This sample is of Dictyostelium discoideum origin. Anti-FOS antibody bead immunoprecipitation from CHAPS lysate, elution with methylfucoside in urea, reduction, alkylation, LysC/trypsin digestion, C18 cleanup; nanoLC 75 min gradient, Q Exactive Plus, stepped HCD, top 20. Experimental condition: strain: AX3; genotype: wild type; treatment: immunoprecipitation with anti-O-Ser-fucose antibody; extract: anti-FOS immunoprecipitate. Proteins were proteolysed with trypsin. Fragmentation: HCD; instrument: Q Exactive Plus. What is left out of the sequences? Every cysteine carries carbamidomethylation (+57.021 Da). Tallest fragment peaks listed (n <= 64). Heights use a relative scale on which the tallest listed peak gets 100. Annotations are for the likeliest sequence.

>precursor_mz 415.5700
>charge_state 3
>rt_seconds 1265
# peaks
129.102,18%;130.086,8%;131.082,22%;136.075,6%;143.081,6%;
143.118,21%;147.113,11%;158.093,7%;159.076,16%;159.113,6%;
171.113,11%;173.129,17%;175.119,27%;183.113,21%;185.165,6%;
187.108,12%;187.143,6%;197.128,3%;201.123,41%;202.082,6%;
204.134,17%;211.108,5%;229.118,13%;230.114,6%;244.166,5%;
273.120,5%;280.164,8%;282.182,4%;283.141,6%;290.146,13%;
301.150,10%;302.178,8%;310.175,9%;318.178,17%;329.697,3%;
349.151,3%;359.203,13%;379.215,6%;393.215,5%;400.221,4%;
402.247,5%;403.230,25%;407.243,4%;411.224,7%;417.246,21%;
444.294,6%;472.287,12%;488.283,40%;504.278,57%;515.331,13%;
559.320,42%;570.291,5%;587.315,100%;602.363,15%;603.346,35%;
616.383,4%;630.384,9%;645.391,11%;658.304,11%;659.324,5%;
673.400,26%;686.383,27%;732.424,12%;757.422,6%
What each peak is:
mz,ion
147.11,y1
204.13,y2
318.18,y3
417.25,y4
488.28,y5
559.32,y6
280.16,y6++
329.70,y7++
359.20,b3
472.29,b4
587.32,b5
686.38,b6
757.42,b7
379.22,b7++
129.10,y1-H2O
130.09,y1-NH3
187.11,y2-NH3
301.15,y3-NH3
400.22,y4-NH3
570.29,b5-NH3
444.29,a4
Shortlist:
  RTTIDVAAVNGK (99%)
Mods: none | Elemental formula: C52H93N17O18 | Monoisotopic mass: 1243.6884 Da | Mass error: -0.2 ppm | Cleavages seen: 9 of 11 | Source protein: Large ribosomal subunit protein eL28 (rpl28, Q9GS21) | Neutral mass: 1243.688 Da